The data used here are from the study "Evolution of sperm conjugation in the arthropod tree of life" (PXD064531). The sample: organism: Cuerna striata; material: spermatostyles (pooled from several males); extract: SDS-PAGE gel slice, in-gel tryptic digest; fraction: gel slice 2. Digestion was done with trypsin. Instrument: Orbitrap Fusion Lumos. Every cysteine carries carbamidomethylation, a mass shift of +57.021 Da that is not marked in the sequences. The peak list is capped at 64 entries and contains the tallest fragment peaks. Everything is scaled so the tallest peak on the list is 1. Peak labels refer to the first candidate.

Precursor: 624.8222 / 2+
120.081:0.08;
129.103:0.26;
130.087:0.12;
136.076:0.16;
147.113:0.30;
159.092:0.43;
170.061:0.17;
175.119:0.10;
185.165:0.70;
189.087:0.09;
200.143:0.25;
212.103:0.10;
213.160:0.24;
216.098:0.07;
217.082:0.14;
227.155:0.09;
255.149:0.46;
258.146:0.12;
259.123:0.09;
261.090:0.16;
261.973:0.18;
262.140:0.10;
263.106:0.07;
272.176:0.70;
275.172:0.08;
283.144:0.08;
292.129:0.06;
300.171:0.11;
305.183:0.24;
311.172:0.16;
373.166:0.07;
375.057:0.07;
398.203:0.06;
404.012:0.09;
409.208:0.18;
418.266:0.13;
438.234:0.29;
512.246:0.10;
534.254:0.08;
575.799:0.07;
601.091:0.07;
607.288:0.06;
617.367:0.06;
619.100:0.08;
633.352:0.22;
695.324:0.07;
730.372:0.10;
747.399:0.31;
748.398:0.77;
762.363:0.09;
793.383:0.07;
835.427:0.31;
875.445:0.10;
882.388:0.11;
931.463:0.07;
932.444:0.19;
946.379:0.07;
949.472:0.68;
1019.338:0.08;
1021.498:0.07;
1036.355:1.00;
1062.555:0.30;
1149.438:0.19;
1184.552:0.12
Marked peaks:
* 748.40 = y6
* 272.18 = a2
* 949.47 = y8
* 159.09 = Imm-W
* 835.43 = y7
* 147.11 = y1
* 1062.56 = y9
* 438.23 = y3
* 129.10 = y1-H2O
* 932.44 = y8-NH3
* 136.08 = Imm-Y
* 311.17 = internal-PNV
* 130.09 = y1-NH3
* 258.15 = y2-NH3
* 300.17 = b2
* 212.10 = internal-PN
* 275.17 = y2
* 931.46 = y8-H2O
* 398.20 = internal-SPNV
* 292.13 = internal-YQ
Peptide: WLNSPNVYQK
Estimated confidence: almost certain, 99%
PTMs: none | Formula: C58H85N15O16 | Monoisotopic mass: 1247.6299 Da | Precursor mass error: -0.0 ppm | Matched intensity: 43% | Cleavages seen: 7 of 9 | Measured neutral mass: 1247.630 Da | Order not fixed by the main ion series: P5-V7